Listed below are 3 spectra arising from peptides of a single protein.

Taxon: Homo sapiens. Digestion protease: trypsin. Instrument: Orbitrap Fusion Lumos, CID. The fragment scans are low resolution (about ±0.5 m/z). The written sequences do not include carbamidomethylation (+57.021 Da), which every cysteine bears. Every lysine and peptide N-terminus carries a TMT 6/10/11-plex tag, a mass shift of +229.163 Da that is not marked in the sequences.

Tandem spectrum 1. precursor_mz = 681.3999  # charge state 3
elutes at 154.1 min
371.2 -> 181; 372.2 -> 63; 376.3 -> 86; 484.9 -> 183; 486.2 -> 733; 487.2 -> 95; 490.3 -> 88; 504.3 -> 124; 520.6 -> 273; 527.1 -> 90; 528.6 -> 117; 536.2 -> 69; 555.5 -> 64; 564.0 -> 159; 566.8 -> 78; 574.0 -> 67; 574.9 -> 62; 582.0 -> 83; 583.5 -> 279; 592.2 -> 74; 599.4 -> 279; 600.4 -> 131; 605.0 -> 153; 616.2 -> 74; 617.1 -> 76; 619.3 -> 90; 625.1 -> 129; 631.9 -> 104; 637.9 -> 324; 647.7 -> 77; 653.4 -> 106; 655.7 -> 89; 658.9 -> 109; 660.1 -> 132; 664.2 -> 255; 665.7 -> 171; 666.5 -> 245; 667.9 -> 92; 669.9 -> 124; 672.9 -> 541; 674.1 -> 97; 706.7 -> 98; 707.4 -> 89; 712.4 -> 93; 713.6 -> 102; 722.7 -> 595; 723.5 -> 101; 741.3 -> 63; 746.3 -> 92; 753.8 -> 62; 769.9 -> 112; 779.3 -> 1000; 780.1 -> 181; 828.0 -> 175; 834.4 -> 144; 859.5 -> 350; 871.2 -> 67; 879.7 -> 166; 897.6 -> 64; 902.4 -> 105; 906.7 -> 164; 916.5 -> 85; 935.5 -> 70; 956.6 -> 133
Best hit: ILLEAQAASGFLLDPVR [high, 99%]
Identified fragments:
371.2 -> 181 = y3; 372.2 -> 63 = y3 iso1; 376.3 -> 86 = ?; 484.9 -> 183 = ?; 486.2 -> 733 = y4; 487.2 -> 95 = y4 iso1; 490.3 -> 88 = ?; 504.3 -> 124 = ?; 520.6 -> 273 = b8^2; 527.1 -> 90 = ?; 528.6 -> 117 = ?; 536.2 -> 69 = ?; 555.5 -> 64 = ?; 564.0 -> 159 = b9^2; 566.8 -> 78 = ?; 574.0 -> 67 = ?; 574.9 -> 62 = ?; 582.0 -> 83 = ?; 583.5 -> 279 = ?; 592.2 -> 74 = ?; 599.4 -> 279 = y5; 600.4 -> 131 = y5 iso1; 605.0 -> 153 = ?; 616.2 -> 74 = ?; 617.1 -> 76 = ?; 619.3 -> 90 = ?; 625.1 -> 129 = ?; 631.9 -> 104 = ?; 637.9 -> 324 = ?; 647.7 -> 77 = ?; 653.4 -> 106 = ?; 655.7 -> 89 = ?; 658.9 -> 109 = ?; 660.1 -> 132 = ?; 664.2 -> 255 = ?; 665.7 -> 171 = ?; 666.5 -> 245 = ?; 667.9 -> 92 = ?; 669.9 -> 124 = ?; 672.9 -> 541 = y13^2; 674.1 -> 97 = ?; 706.7 -> 98 = ?; 707.4 -> 89 = ?; 712.4 -> 93 = y6; 713.6 -> 102 = ?; 722.7 -> 595 = b12^2; 723.5 -> 101 = ?; 741.3 -> 63 = ?; 746.3 -> 92 = ?; 753.8 -> 62 = ?; 769.9 -> 112 = ?; 779.3 -> 1000 = b13^2; 780.1 -> 181 = ?; 828.0 -> 175 = ?; 834.4 -> 144 = ?; 859.5 -> 350 = y7; 871.2 -> 67 = ?; 879.7 -> 166 = ?; 897.6 -> 64 = b6; 902.4 -> 105 = ?; 906.7 -> 164 = ?; 916.5 -> 85 = y8; 935.5 -> 70 = ?; 956.6 -> 133 = ?

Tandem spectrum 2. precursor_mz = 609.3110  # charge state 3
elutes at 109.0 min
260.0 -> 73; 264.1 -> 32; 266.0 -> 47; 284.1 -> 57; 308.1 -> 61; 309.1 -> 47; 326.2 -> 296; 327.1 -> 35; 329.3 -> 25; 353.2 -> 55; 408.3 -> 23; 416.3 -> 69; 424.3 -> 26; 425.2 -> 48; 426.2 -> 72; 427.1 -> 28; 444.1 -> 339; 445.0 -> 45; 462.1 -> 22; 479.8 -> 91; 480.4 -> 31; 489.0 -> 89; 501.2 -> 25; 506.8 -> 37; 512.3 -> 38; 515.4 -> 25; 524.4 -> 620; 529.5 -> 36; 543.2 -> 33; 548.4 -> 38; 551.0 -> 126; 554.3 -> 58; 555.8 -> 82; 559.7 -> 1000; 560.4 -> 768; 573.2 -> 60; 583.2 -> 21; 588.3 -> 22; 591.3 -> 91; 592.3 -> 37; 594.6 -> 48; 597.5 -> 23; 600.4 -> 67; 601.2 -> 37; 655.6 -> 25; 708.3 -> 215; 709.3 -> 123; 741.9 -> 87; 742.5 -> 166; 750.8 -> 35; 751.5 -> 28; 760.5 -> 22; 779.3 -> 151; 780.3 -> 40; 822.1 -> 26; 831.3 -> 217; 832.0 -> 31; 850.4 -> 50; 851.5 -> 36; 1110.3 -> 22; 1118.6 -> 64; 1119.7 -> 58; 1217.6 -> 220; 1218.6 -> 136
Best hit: VLSSSGSEAAVPSVCF [high, 99%]
Identified fragments:
260.0 -> 73 = ?; 264.1 -> 32 = ?; 266.0 -> 47 = ?; 284.1 -> 57 = ?; 308.1 -> 61 = y2-H2O; 309.1 -> 47 = ?; 326.2 -> 296 = y2; 327.1 -> 35 = ?; 329.3 -> 25 = b1; 353.2 -> 55 = ?; 408.3 -> 23 = ?; 416.3 -> 69 = ?; 424.3 -> 26 = ?; 425.2 -> 48 = y3; 426.2 -> 72 = ?; 427.1 -> 28 = ?; 444.1 -> 339 = ?; 445.0 -> 45 = ?; 462.1 -> 22 = ?; 479.8 -> 91 = b8-H2O^2; 480.4 -> 31 = ?; 489.0 -> 89 = b8^2; 501.2 -> 25 = ?; 506.8 -> 37 = ?; 512.3 -> 38 = y4; 515.4 -> 25 = ?; 524.4 -> 620 = b9^2; 529.5 -> 36 = b3; 543.2 -> 33 = ?; 548.4 -> 38 = ?; 551.0 -> 126 = b10-H2O^2; 554.3 -> 58 = ?; 555.8 -> 82 = ?; 559.7 -> 1000 = b10^2; 560.4 -> 768 = ?; 573.2 -> 60 = ?; 583.2 -> 21 = ?; 588.3 -> 22 = a4; 591.3 -> 91 = y5-H2O; 592.3 -> 37 = y5-H2O iso1; 594.6 -> 48 = ?; 597.5 -> 23 = ?; 600.4 -> 67 = ?; 601.2 -> 37 = ?; 655.6 -> 25 = ?; 708.3 -> 215 = y6; 709.3 -> 123 = y6 iso1; 741.9 -> 87 = b14-H2O^2; 742.5 -> 166 = ?; 750.8 -> 35 = b14^2; 751.5 -> 28 = ?; 760.5 -> 22 = b6; 779.3 -> 151 = y7; 780.3 -> 40 = y7 iso1; 822.1 -> 26 = ?; 831.3 -> 217 = b15^2; 832.0 -> 31 = ?; 850.4 -> 50 = y8; 851.5 -> 36 = ?; 1110.3 -> 22 = ?; 1118.6 -> 64 = b10; 1119.7 -> 58 = ?; 1217.6 -> 220 = b11; 1218.6 -> 136 = b11 iso1

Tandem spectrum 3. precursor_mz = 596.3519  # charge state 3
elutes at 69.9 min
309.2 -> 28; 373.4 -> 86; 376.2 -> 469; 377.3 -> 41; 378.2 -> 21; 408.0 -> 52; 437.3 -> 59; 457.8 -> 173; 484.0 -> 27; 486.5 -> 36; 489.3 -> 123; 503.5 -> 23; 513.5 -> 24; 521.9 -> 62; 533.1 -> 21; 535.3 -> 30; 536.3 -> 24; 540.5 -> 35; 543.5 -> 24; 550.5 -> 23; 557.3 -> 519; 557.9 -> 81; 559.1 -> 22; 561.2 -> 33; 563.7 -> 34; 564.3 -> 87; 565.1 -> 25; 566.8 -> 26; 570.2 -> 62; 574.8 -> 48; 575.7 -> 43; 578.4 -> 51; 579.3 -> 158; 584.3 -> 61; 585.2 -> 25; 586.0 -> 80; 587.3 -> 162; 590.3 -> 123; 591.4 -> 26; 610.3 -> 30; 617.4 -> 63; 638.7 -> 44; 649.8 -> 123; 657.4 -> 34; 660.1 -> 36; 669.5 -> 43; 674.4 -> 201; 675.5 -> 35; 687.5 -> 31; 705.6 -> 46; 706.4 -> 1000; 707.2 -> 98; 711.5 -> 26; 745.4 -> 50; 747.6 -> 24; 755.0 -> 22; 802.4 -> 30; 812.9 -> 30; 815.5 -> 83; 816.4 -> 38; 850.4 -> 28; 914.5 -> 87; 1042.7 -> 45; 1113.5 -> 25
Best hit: QSLEGAVQAGQLK [high, 99%]
Identified fragments:
309.2 -> 28 = ?; 373.4 -> 86 = y5^2; 376.2 -> 469 = y1; 377.3 -> 41 = y1 iso1; 378.2 -> 21 = ?; 408.0 -> 52 = ?; 437.3 -> 59 = y6^2; 457.8 -> 173 = b7^2; 484.0 -> 27 = ?; 486.5 -> 36 = ?; 489.3 -> 123 = y2; 503.5 -> 23 = ?; 513.5 -> 24 = ?; 521.9 -> 62 = ?; 533.1 -> 21 = ?; 535.3 -> 30 = ?; 536.3 -> 24 = ?; 540.5 -> 35 = ?; 543.5 -> 24 = ?; 550.5 -> 23 = ?; 557.3 -> 519 = b9^2; 557.9 -> 81 = ?; 559.1 -> 22 = ?; 561.2 -> 33 = ?; 563.7 -> 34 = ?; 564.3 -> 87 = ?; 565.1 -> 25 = ?; 566.8 -> 26 = ?; 570.2 -> 62 = ?; 574.8 -> 48 = ?; 575.7 -> 43 = ?; 578.4 -> 51 = ?; 579.3 -> 158 = ?; 584.3 -> 61 = ?; 585.2 -> 25 = ?; 586.0 -> 80 = ?; 587.3 -> 162 = ?; 590.3 -> 123 = p-H2O^3; 591.4 -> 26 = ?; 610.3 -> 30 = ?; 617.4 -> 63 = y3; 638.7 -> 44 = ?; 649.8 -> 123 = b11^2; 657.4 -> 34 = y4-NH3; 660.1 -> 36 = ?; 669.5 -> 43 = ?; 674.4 -> 201 = y4; 675.5 -> 35 = y4 iso1; 687.5 -> 31 = b4; 705.6 -> 46 = ?; 706.4 -> 1000 = b12^2; 707.2 -> 98 = ?; 711.5 -> 26 = ?; 745.4 -> 50 = y5; 747.6 -> 24 = ?; 755.0 -> 22 = ?; 802.4 -> 30 = ?; 812.9 -> 30 = ?; 815.5 -> 83 = b6; 816.4 -> 38 = b6 iso1; 850.4 -> 28 = ?; 914.5 -> 87 = b7; 1042.7 -> 45 = ?; 1113.5 -> 25 = ?

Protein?
Plectin (PLEC, Q15149).